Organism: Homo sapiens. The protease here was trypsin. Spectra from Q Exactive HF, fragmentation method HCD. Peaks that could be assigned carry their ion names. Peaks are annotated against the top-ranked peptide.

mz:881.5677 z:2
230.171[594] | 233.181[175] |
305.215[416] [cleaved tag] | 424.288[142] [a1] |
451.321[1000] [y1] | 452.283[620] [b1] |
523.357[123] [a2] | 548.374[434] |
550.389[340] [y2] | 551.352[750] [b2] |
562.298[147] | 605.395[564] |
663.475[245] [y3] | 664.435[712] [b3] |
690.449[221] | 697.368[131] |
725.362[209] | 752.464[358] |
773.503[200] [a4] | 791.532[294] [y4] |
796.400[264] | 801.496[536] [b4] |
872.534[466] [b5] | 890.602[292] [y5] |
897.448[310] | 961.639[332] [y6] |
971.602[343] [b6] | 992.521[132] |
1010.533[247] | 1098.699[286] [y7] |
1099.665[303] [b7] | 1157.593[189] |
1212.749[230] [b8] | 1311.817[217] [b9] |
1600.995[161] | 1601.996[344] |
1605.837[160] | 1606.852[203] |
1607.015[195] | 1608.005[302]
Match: (tmtpro)-FVLHAVQLVK(tmtpro), 0.99
Mods: a TMTpro tag on the N-terminus and a TMTpro tag on K10
Precursor error: +2.6 ppm
Bond coverage: 9 of 9
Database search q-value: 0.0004
Source protein: Tripeptidyl-peptidase 2 (TPP2, P29144)
Residues: 688-697
Precursor neutral mass: 1761.121 Da